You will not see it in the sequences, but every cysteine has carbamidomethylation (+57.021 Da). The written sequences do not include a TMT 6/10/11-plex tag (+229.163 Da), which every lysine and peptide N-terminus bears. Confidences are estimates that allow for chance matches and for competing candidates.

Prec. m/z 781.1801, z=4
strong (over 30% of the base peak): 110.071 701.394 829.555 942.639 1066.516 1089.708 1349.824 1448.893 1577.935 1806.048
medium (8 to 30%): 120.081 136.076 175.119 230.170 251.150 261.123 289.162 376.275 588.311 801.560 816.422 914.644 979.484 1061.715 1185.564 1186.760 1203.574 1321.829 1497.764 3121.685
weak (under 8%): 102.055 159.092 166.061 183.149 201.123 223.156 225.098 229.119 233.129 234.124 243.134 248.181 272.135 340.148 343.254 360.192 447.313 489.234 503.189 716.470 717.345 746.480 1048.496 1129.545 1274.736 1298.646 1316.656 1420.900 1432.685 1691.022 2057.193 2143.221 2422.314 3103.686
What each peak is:
102.055	immonium E
110.071	immonium H
120.081	immonium F
136.076	immonium Y
175.119	y1
201.123	int. VE-CO
223.156	int. LH-CO
225.098	int. HS
229.119	int. VE
230.170	tag ion
233.129	int. PY-CO
243.134	int. EL
251.150	int. LH
261.123	int. PY
272.135	y2-NH3
289.162	y2
360.192	int. PYV
489.234	int. PYVE
503.189	int. HSYD
588.311	y5
701.394	y6
716.470	b2
717.345	int. PYVELD
801.560	a3
816.422	y7
829.555	b3
914.644	a4
942.639	b4
979.484	y8
1061.715	a5
1066.516	y9
1089.708	b5
1185.564	y10-H2O
1186.760	b6
1203.574	y10
1298.646	y11-H2O
1316.656	y11
1321.829	a7
1349.824	b7
1420.900	a8
1448.893	b8
1577.935	b9
1691.022	b10
1806.048	b11
2143.221	b14
3121.685	precursor
Top candidate: EKLIFPYVELDLHSYDLGIENR (0.99)
Mods: only the fixed ones | Theoretical neutral mass: 3120.6901 Da | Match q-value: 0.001 | Measured neutral mass: 3120.691 Da

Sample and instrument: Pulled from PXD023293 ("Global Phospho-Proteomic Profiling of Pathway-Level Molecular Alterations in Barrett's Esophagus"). Sampled organism(s): Homo sapiens. Experimental condition: material: esophageal biopsy; multiplexed: Barrett's esophagus, paired adjacent normal and non-Barrett's control biopsies. enzyme=trypsin. Acquisition instrument: Q Exactive HF-X. Multiply charged fragments may be listed at their singly charged m/z, since the data were charge-deconvoluted.